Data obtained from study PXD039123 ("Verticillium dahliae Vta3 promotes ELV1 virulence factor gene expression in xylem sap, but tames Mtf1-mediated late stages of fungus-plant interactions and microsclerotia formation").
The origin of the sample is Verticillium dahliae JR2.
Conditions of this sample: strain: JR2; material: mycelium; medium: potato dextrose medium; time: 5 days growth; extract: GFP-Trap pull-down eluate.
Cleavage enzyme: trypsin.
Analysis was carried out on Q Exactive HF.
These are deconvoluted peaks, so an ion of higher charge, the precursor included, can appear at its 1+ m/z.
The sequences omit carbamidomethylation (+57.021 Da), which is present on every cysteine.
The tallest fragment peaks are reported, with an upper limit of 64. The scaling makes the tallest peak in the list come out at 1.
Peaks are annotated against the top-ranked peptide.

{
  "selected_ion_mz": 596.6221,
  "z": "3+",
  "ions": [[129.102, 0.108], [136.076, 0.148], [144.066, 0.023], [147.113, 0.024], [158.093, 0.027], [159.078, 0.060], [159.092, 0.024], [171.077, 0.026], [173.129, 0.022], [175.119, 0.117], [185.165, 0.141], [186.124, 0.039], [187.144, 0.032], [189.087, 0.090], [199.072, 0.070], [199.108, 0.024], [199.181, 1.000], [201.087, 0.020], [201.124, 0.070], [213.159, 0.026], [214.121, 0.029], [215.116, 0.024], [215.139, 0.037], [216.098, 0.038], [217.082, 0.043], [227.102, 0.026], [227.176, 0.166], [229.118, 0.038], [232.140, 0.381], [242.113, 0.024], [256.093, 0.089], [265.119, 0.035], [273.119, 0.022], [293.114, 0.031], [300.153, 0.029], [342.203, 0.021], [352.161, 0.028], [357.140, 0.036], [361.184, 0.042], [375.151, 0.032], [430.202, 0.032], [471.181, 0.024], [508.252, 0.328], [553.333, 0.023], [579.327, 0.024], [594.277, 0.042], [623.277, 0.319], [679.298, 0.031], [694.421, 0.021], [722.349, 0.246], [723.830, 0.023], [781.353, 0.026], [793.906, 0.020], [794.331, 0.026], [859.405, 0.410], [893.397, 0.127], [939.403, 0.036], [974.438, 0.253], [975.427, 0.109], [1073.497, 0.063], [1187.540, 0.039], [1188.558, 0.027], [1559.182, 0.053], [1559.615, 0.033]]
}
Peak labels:
y1-NH3	158.093
internal-TG	159.078
y1	175.119
internal-NV-CO	186.124
internal-DT-CO	189.087
internal-DT-H2O	199.072
a2	199.181
internal-ID-CO	201.124
internal-NV	214.121
y2-NH3	215.116
internal-TN	216.098
internal-DT	217.082
b2	227.176
internal-ID	229.118
y2	232.140
internal-GTN	273.119
b3	342.203
internal-VDH	352.161
y3	361.184
internal-DTGT	375.151
y7^2	430.202
y4	508.252
y10^2	594.277
y5	623.277
y6	722.349
y13^2	723.830
y14^2	781.353
y7	859.405
y8	974.438
y9	1073.497
y10	1187.540
Sequence: IIDTGTNVDHVDFEGR, 99%
Modifications: none
Molecular formula: C76H118N22O28
Precursor error: -2.3 ppm
Explained intensity: 74%
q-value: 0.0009
From protein: Cerevisin (BJF96_g5295, L7W2D0)
Location: 193-208
Protein's organism: Verticillium dahliae
Cleavage: one end was not made by the enzyme
Order not shown by the fragments: T4-T6